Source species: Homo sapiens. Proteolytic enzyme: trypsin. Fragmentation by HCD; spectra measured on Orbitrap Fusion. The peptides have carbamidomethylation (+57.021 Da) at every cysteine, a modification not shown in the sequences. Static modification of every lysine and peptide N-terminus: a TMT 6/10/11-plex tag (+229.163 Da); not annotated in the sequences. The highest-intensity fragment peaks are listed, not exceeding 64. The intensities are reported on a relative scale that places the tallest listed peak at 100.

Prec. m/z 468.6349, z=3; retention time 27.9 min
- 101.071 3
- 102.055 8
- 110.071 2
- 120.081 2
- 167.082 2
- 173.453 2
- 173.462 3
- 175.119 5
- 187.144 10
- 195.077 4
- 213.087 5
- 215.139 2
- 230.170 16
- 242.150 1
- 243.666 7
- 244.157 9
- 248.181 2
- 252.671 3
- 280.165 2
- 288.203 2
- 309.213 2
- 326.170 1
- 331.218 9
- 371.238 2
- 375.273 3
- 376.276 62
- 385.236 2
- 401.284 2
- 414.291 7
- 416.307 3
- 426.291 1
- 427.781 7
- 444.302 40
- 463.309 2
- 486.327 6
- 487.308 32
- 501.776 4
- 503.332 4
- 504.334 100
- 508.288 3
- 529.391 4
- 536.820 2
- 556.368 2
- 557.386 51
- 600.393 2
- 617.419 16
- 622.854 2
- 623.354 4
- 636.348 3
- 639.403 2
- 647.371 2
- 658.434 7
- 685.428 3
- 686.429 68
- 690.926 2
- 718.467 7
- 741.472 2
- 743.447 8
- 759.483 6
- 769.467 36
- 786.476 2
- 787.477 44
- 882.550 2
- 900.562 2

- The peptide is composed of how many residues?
  The peptide has 8 residues.

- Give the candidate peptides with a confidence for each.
  TLLETLQK
Certainty: 0.99

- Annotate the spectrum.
    504.334 y2
  686.429 b4
  376.276 y1
  557.386 b3
  787.477 b5
  444.302 b2
  769.467 b5-H2O
  487.308 y2-NH3
  230.170 cleaved tag
  617.419 y3
  187.144 internal-TL-CO
  331.218 b1
  244.157 y2-NH3++
  102.055 Imm-E
  658.434 a4
  718.467 y4
  759.483 a5
  486.327 y2-H2O
  529.391 a3
  101.071 Imm-Q
  416.307 a2
  252.671 y2++
  900.562 b6
  215.139 internal-TL
  882.550 b6-H2O
  309.213 y3++
  600.393 y3-NH3
  426.291 b2-H2O
  242.150 internal-LQ

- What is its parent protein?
  Prenylcysteine oxidase 1 (PCYOX1, Q9UHG3), residues 198 to 205.

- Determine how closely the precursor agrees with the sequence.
  Against the calculated m/z of 468.6340, the error is +2.0 ppm.